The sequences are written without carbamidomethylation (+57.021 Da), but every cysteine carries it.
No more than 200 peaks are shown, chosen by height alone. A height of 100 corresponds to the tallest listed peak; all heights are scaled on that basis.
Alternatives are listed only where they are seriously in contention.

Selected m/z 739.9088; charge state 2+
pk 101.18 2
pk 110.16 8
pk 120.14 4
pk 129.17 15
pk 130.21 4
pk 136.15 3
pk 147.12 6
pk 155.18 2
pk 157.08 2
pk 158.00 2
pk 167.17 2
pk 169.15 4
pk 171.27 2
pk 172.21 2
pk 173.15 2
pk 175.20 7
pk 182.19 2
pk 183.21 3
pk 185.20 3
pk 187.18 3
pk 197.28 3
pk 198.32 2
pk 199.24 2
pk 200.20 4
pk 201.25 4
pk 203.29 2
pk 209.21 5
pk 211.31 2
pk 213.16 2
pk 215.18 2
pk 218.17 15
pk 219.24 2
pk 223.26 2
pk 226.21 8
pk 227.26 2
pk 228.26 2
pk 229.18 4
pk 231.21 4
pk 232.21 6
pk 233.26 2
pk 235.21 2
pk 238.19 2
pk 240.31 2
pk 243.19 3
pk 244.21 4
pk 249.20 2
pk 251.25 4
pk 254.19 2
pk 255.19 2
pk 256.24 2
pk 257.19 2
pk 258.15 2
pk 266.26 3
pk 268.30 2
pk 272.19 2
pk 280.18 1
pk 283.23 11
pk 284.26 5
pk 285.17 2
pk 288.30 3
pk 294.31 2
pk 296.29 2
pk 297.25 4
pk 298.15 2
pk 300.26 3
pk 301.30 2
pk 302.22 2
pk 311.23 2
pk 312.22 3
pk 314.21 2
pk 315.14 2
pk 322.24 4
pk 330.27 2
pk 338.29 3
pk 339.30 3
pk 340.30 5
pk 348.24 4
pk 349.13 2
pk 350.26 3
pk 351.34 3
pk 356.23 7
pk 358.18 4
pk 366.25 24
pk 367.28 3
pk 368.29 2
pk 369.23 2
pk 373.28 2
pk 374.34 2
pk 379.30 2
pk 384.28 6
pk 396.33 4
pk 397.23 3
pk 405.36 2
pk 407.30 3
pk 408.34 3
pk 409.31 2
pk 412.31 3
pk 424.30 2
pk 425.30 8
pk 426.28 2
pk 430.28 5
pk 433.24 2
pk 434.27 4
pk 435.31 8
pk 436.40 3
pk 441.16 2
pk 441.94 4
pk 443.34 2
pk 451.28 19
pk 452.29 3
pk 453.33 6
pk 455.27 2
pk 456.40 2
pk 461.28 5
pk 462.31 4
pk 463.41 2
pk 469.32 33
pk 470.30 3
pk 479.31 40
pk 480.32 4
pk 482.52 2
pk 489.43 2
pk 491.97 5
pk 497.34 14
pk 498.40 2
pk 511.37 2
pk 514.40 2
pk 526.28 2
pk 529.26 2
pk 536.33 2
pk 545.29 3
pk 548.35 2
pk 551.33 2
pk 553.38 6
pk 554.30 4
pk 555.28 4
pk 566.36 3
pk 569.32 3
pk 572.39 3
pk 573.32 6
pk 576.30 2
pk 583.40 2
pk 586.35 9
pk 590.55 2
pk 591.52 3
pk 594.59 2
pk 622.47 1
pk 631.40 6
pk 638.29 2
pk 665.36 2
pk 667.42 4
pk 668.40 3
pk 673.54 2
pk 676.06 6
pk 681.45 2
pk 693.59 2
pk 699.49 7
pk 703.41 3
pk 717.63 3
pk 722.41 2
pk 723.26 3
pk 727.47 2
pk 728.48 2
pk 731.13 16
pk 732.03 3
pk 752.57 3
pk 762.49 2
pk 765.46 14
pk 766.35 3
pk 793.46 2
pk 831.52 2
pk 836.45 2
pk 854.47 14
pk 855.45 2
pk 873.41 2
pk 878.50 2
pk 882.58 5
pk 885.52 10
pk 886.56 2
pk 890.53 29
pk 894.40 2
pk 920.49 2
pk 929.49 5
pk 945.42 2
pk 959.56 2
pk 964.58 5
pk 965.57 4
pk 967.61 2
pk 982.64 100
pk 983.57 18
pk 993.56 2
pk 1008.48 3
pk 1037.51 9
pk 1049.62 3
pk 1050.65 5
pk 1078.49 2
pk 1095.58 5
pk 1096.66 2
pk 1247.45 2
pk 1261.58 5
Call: none found
Observed mass: 1477.803 Da

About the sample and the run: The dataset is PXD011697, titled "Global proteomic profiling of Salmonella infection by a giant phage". Material from Salmonella phage SPN3US was analysed. Conditions of this sample: material: cells; medium: M9CA medium with glucose. Peptides were generated by digestion with trypsin. Mass spectrometer used: Orbitrap Fusion Lumos. Fragment tolerance: 0.5 m/z.